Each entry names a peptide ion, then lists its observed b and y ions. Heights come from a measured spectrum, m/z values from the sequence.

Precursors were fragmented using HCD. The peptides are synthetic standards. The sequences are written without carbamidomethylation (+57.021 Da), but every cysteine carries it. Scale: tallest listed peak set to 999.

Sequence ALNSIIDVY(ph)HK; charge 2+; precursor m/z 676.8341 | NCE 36
[147.113:160] [y1]
[185.128:509] [b2]
[284.172:450] [y2]
[299.171:180] [b3]
[386.203:260] [b4]
[427.694:50] [y6^2]
[484.236:30] [y7^2]
[499.287:20] [b5]
[527.201:549] [y3]
[527.752:10] [y8^2]
[626.270:450] [y4]
[741.297:679] [y5]
[854.381:999] [y6]
[967.465:250] [y7]
[1054.497:210] [y8]
[1168.540:120] [y9]

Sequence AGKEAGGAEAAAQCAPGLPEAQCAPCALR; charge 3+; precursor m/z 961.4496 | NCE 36
[129.066:30] [b2]
[175.119:150] [y1]
[229.124:20] [b5^2]
[257.161:20] [b3]
[288.203:30] [y2]
[359.240:30] [y3]
[386.203:60] [b4]
[421.704:60] [b10^2]
[457.241:80] [b5]
[514.262:40] [b6]
[571.283:50] [b7]
[616.324:350] [y5]
[636.786:110] [b14^2]
[642.321:80] [b8]
[687.361:170] [y6]
[693.337:30] [y12^2]
[770.374:20] [y14^2]
[771.363:100] [b9]
[842.400:130] [b10]
[847.391:220] [y7]
[913.437:100] [b11]
[975.450:160] [y8]
[984.474:80] [b12]
[985.456:40] [y18^2]
[1046.487:330] [y9]
[1112.533:60] [b13]
[1175.530:100] [y10]
[1272.564:999] [b14]
[1442.688:70] [y13]
[1539.741:220] [y14]

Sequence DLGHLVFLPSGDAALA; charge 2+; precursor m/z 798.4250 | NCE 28
[203.139:350] [y2]
[274.176:40] [y3]
[423.199:50] [b4]
[448.255:20] [b8^2]
[496.782:50] [b9^2]
[536.283:120] [b5]
[540.298:30] [b10^2]
[568.809:10] [b11^2]
[626.322:440] [b12^2]
[635.351:300] [b6]
[661.841:589] [b13^2]
[697.359:370] [b14^2]
[701.346:310] [y8]
[753.901:50] [b15^2]
[782.420:360] [b7]
[814.430:50] [y9]
[895.504:999] [b8]
[992.556:20] [b9]
[1079.588:30] [b10]
[1136.610:10] [b11]
[1251.637:60] [b12]
[1322.674:80] [b13]
[1393.711:280] [b14]

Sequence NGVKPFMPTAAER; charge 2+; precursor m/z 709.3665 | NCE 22
[172.072:70] [b2]
[175.119:50] [y1]
[271.140:509] [b3]
[375.199:10] [y3]
[399.235:60] [b4]
[574.300:360] [y10^2]
[623.834:30] [y11^2]
[644.336:90] [y6]
[652.345:60] [y12^2]
[774.397:40] [b7]
[775.377:40] [y7]
[922.445:20] [y8]
[1019.498:999] [y9]
[1147.593:150] [y10]
[1243.614:30] [b12]

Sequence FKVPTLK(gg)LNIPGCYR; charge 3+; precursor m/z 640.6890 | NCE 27
[175.119:10] [y1]
[276.171:200] [b2]
[326.647:210] [y5^2]
[375.239:230] [b3]
[383.189:10] [y6^2]
[464.784:20] [b7^2]
[521.326:30] [b8^2]
[555.234:50] [y4]
[573.340:10] [b5]
[578.348:90] [b9^2]
[617.822:20] [y9^2]
[634.890:100] [b10^2]
[652.287:999] [y5]
[674.364:20] [y10^2]
[686.424:50] [b6]
[765.371:100] [y6]
[773.414:320] [y12^2]
[822.948:130] [y13^2]
[879.414:130] [y7]
[928.561:30] [b7]
[992.498:60] [y8]
[1041.646:20] [b8]
[1155.688:30] [b9]
[1234.636:20] [y9]
[1268.772:40] [b10]

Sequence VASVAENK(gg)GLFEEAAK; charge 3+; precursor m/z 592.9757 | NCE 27
[147.113:80] [y1]
[171.113:559] [b2]
[218.150:90] [y2]
[258.145:190] [b3]
[289.187:80] [y3]
[347.674:30] [y6^2]
[418.230:100] [y4]
[428.250:20] [b5]
[547.272:170] [y5]
[553.796:50] [y9^2]
[610.817:140] [y10^2]
[675.338:120] [y11^2]
[694.341:509] [y6]
[710.857:769] [y12^2]
[760.391:200] [y13^2]
[803.907:999] [y14^2]
[807.425:160] [y7]
[839.426:549] [y15^2]
[864.446:659] [y8]
[913.474:50] [b8]
[970.495:30] [b9]
[1106.584:120] [y9]
[1220.627:120] [y10]
[1349.670:60] [y11]
[1420.707:50] [y12]

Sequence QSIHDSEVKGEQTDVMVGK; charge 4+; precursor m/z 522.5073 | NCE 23
[204.134:500] [y2]
[303.203:500] [y3]
[434.243:999] [y4]
[448.709:125] [b8^2]
[518.906:250] [b14^3]
[533.312:874] [y5]
[605.789:375] [b11^2]
[648.339:749] [y6]
[653.654:250] [y18^3]
[669.818:250] [b12^2]
[710.361:125] [y13^2]
[749.386:250] [y7]
[753.877:250] [y14^2]
[777.855:375] [b14^2]
[896.411:375] [b8]

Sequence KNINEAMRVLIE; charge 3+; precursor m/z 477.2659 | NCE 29
[148.060:839] [y1]
[243.145:20] [b2]
[261.145:140] [y2]
[300.161:20] [b5^2]
[356.229:30] [b3]
[470.272:20] [b4]
[479.250:150] [b8^2]
[528.785:400] [b9^2]
[585.327:999] [b10^2]
[599.315:70] [b5]
[629.398:20] [y5]
[641.869:290] [b11^2]
[670.352:10] [b6]
[760.439:70] [y6]
[831.476:20] [y7]
[1056.562:10] [b9]
[1169.646:30] [b10]

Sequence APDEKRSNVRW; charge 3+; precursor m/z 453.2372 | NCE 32
[169.097:30] [b2]
[409.225:20] [y6^2]
[473.272:200] [y7^2]
[537.794:370] [y8^2]
[574.310:10] [y4]
[595.307:999] [y9^2]
[643.834:470] [y10^2]
[661.342:50] [y5]